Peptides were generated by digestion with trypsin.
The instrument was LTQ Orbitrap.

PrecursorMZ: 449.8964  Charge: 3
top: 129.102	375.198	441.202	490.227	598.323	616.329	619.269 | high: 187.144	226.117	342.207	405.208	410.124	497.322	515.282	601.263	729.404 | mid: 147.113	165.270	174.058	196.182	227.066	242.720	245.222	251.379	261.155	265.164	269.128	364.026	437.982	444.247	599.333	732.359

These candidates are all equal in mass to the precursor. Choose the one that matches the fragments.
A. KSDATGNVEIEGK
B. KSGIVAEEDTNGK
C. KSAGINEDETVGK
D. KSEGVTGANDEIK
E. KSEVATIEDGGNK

Result: E, KSEVATIEDGGNK. Tally of matched b and y ions: 1 for A, 1 for B, 1 for C, 1 for D and 10 for E.

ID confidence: almost certain, 99%
Peak assignments:
y1-H2O 129.10
y1 147.11
y2 261.16
y4 375.20
b4 444.25
y5 490.23
b5 515.28
b6-H2O 598.32
y6-H2O 601.26
b6 616.33
y6 619.27
b7 729.40
y7 732.36